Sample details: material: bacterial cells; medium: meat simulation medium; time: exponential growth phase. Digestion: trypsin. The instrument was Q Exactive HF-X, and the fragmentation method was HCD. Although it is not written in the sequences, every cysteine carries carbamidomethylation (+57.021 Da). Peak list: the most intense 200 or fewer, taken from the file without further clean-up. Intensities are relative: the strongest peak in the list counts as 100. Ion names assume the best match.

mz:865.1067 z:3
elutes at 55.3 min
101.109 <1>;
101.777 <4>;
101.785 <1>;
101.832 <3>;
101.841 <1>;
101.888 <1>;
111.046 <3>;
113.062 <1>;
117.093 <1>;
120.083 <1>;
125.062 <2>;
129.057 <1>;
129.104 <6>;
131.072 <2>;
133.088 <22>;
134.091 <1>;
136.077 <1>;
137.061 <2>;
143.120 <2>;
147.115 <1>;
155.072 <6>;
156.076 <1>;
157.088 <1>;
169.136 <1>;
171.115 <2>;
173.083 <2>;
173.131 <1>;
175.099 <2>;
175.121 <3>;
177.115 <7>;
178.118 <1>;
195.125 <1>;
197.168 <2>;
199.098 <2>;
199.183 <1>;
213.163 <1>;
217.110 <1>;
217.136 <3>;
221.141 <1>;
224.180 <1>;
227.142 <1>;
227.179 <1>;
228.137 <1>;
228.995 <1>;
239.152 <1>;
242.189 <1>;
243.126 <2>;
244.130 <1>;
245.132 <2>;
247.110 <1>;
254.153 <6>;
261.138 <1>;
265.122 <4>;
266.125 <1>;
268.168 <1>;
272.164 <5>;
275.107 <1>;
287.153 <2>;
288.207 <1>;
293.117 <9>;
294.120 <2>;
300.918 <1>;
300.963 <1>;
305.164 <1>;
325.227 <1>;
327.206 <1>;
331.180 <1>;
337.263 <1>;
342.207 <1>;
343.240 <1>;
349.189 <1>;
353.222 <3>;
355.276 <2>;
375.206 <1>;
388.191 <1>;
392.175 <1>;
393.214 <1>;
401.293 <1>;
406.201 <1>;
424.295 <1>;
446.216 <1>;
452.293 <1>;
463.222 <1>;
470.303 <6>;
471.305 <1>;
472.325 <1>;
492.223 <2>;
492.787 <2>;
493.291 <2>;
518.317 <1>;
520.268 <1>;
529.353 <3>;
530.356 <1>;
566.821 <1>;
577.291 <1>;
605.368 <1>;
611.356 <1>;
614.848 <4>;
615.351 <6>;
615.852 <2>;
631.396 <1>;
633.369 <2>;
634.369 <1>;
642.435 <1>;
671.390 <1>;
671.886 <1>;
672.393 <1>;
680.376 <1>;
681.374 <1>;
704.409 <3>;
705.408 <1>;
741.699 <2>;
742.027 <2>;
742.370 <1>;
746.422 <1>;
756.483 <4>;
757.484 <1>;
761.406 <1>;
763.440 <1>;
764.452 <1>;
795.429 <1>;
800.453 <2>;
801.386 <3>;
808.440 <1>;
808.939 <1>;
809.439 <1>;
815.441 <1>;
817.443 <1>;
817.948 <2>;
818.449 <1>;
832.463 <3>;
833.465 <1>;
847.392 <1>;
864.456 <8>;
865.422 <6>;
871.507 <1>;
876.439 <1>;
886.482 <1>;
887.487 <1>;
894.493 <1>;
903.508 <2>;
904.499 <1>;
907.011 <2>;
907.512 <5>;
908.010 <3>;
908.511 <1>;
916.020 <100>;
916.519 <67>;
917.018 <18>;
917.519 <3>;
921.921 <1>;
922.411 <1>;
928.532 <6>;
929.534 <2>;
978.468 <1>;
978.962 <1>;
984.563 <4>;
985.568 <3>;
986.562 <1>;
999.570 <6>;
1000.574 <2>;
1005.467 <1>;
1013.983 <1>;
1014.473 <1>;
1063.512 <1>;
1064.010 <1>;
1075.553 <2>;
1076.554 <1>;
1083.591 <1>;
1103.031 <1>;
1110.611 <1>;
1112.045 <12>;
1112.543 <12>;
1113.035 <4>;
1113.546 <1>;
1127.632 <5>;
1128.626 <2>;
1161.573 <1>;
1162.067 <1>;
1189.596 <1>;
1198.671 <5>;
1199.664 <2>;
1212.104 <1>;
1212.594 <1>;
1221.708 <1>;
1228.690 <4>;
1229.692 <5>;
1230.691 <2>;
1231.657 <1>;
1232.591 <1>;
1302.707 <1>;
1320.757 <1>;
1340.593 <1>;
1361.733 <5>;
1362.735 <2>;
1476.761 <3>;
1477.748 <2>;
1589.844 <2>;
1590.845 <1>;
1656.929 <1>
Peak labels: y1 +R = 175.121 | y2 +I = 288.207 | y6 = 761.406 | y7 +D = 876.439 | y11 = 1340.593 | y15^2 = 921.921 | y16^2 +L = 978.468 | y17^2 +A = 1013.983 | y18^2 +V = 1063.512 | y19^2 +P = 1112.045 | y20^2 +V = 1161.573 | y21^2 +T = 1212.104 | b2 +GI = 171.115 | b3 +T = 272.164 | y19-H2O^2 = 1103.031 | b3-H2O = 254.153 | b4-H2O = 353.222 | a2 = 143.120 | imm Y = 136.077 | y16^2 M+1 = 978.962 | y18^2 M+1 = 1064.010 | y19^2 M+1 = 1112.543 | y19^2 M+2 = 1113.035 | y19^2 M+3 = 1113.546 | y20^2 M+1 = 1162.067
ID: GITVPVALHLDHGDYEDALECIR
ID confidence: 90%
Lower-ranked matches: none
Chemical formula: C113H177N31O37S | Calculated monoisotopic mass: 2592.2642 Da | Error: +13.1 ppm | Intensity explained: 11% | Cleavages seen: 12 of 22 | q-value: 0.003 | From protein: Class II fructose-bisphosphate aldolase (RAK27_14945, A0AAW9KCY8) | Precursor neutral mass: 2592.298 Da | Cleavage: one end was not made by the enzyme